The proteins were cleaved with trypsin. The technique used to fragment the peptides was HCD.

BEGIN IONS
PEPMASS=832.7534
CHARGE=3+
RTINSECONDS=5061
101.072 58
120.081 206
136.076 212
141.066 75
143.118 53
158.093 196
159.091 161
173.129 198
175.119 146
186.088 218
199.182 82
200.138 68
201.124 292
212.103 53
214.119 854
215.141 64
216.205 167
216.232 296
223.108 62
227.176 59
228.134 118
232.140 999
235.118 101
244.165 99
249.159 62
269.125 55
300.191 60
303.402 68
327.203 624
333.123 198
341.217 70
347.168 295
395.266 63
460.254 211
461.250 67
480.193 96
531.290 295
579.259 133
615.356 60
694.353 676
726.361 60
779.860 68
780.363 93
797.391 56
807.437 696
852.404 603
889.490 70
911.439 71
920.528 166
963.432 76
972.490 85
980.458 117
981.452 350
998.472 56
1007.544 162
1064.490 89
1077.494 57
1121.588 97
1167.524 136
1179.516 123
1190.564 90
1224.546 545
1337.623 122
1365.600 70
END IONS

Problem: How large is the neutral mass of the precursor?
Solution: M = (m/z − 1.00728) × 3 = 2495.238 Da.

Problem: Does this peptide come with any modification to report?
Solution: Yes, it has oxidation on M3 and deamidation on N20.

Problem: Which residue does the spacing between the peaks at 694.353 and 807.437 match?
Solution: Gap 113.084: leucine or isoleucine (L/I), residue mass 113.084.

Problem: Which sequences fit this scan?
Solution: NAM(+15.99)FVPHYTLNANSIIYALN(+0.98)GR (confidence 0.99)

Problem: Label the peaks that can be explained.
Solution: y1 +R = 175.119; y2 +G = 232.140; y3 +N(+0.98) = 347.168; y4 +L = 460.254; y5 +A = 531.290; y6 +Y = 694.353; y7 +I = 807.437; y8 +I = 920.528; y9 +S = 1007.544; y10 +N = 1121.588; b2 +NA = 186.088; b3 +M(+15.99) = 333.123; b4 +F = 480.193; b5 +V = 579.259; b9 = 1077.494; b10 +L = 1190.564; b3-CH4SO = 269.125; b14-H2O++ = 779.860; b14-NH3++ = 780.363; a2 = 158.093; int SI-CO = 173.129; int II-CO = 199.182; int LN-CO = 200.138; int SI = 201.124; int TL = 215.141; int II = 227.176; int LN = 228.134; int PH = 235.118; int PHYTLN = 726.361; F immonium = 120.081; Y immonium = 136.076